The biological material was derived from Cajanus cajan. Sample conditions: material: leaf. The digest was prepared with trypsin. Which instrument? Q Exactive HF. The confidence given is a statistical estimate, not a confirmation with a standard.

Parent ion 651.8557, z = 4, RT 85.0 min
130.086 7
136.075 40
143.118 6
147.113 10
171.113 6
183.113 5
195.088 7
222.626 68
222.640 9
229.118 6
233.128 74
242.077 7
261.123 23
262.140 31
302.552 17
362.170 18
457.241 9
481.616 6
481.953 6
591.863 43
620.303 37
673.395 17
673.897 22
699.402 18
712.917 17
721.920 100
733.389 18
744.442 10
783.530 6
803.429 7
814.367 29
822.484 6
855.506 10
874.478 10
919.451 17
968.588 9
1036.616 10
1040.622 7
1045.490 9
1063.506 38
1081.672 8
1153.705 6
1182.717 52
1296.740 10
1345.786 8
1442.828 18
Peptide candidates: {"KAEQYLADSGVPYTIIRPGGLLDK": "very high, 99%"}
Elemental formula: C118H190N30O36 | Monoisotopic mass: 2603.3959 Da | Mass error: -0.8 ppm | Matched intensity: 78% | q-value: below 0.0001 | Source protein: Uncharacterized protein At5g02240 family (KK1_040298, A0A151R7E1) | Location: 75-98 | Stretches of unproven order: K1-Q4, A7-D8, S9-G10, P18-L22
Assignments: 721.920 y13 2+, 233.128 internal PY-CO, 1182.717 y11, 591.863 y11 2+, 136.075 Y immonium, 1063.506 b10, 620.303 b5, 262.140 y2, 261.123 internal PY, 673.897 y12 2+ isotope, 733.389 b6, 362.170 internal PYT, 1442.828 y13, 699.402 y7, 919.451 b8, 673.395 y12 2+, 712.917 y13-H2O 2+, 744.442 internal PYTIIR, 147.113 y1, 855.506 y8, 457.241 b4, 1045.490 b10-H2O, 968.588 y9, 1081.672 y10, 1345.786 y12, 130.086 y1-NH3, 481.953 y13 3+ isotope, 171.113 internal GL, 143.118 internal GL-CO, 481.616 y13 3+, 229.118 internal LD, 183.113 b2-NH3